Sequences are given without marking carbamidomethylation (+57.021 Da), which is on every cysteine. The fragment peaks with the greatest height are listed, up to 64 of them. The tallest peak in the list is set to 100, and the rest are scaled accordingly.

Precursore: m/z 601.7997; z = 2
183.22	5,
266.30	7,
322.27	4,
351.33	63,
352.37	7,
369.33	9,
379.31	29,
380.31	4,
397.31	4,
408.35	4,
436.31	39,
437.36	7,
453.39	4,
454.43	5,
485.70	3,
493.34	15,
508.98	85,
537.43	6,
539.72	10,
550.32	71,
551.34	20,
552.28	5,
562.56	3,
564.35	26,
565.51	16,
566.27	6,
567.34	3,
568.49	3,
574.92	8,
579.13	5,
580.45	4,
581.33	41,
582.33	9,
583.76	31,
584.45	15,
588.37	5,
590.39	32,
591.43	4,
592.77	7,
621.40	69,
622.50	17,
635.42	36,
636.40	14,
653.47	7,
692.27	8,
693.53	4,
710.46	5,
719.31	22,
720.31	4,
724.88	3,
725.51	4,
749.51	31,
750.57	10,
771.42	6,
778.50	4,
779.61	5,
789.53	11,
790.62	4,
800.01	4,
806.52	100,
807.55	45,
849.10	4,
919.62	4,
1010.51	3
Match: EGPIGQAGGGGFR
Chance of being right: 99%
Not ruled out: -
Mods: none
Error: +0.7 ppm
Explained intensity: 64%
Cleavages seen: 10 of 12
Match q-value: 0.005
Taxon: Homo sapiens
Residues the ladder does not order: F12-R13
Marked peaks:
183.22	5 = ?,
266.30	7 = b3-H2O,
322.27	4 = y2,
351.33	63 = ?,
352.37	7 = ?,
369.33	9 = a4,
379.31	29 = y3 or b4-H2O,
380.31	4 = ?,
397.31	4 = b4,
408.35	4 = ?,
436.31	39 = y4,
437.36	7 = y4 isotope,
453.39	4 = ?,
454.43	5 = b5,
485.70	3 = ?,
493.34	15 = y5,
508.98	85 = y11^2+,
537.43	6 = y12^2+,
539.72	10 = ?,
550.32	71 = y6,
551.34	20 = y6 isotope,
552.28	5 = ?,
562.56	3 = ?,
564.35	26 = b6-H2O,
565.51	16 = ?,
566.27	6 = ?,
567.34	3 = ?,
568.49	3 = ?,
574.92	8 = ?,
579.13	5 = ?,
580.45	4 = ?,
581.33	41 = ?,
582.33	9 = ?,
583.76	31 = ?,
584.45	15 = ?,
588.37	5 = ?,
590.39	32 = ?,
591.43	4 = ?,
592.77	7 = ?,
621.40	69 = y7,
622.50	17 = y7 isotope,
635.42	36 = b7-H2O,
636.40	14 = ?,
653.47	7 = b7,
692.27	8 = ?,
693.53	4 = ?,
710.46	5 = b8,
719.31	22 = ?,
720.31	4 = ?,
724.88	3 = ?,
725.51	4 = ?,
749.51	31 = y8,
750.57	10 = y8 isotope,
771.42	6 = ?,
778.50	4 = ?,
779.61	5 = ?,
789.53	11 = y9-NH3,
790.62	4 = y9-NH3 isotope,
800.01	4 = ?,
806.52	100 = y9,
807.55	45 = y9 isotope,
849.10	4 = ?,
919.62	4 = y10,
1010.51	3 = b12-H2O

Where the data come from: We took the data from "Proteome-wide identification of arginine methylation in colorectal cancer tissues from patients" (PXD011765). Sample: Homo sapiens. Experimental condition: material: colon tumour tissue, pooled from 10 patients; clinical group: colorectal cancer stage II and III. Digestion enzyme: trypsin. MS2 spectra: CID, acquired on LTQ Orbitrap Velos. Fragments were measured at unit resolution, so match them within 0.5 m/z.